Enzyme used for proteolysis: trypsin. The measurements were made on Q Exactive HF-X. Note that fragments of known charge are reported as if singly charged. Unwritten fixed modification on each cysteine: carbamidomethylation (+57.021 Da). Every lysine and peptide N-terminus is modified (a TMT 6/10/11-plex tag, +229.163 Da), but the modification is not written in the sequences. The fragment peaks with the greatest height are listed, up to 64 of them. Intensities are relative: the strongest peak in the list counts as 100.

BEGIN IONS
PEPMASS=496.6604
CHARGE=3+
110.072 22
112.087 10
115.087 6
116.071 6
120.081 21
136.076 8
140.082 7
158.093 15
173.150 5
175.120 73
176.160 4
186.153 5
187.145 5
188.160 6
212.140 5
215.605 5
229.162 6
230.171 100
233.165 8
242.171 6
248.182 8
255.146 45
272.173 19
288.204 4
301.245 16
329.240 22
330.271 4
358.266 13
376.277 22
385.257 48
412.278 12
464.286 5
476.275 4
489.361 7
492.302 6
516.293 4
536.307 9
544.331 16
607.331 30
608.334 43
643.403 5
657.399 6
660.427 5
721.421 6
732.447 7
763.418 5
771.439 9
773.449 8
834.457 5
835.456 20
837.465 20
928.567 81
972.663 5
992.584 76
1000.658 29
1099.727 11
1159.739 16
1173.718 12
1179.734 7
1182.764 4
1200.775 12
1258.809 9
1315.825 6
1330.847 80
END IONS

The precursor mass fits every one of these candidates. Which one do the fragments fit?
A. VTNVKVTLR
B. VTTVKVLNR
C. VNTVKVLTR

Answer: A
Matched b and y ions stand at 9 for A, 3 for B and 7 for C.

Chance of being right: 99%
Assignments: 230.171 cleaved tag | 175.120 y1 | 1000.658 b5 | 329.240 b1 | 301.245 a1 | 1159.739 y8 | 544.331 b3 | 158.093 y1-NH3 | 1200.775 b7 | 412.278 b2-H2O | 1099.727 b6 | 112.087 Imm-R-NH3 | 972.663 a5 | 643.403 b4 | 1182.764 b7-H2O | 288.204 y2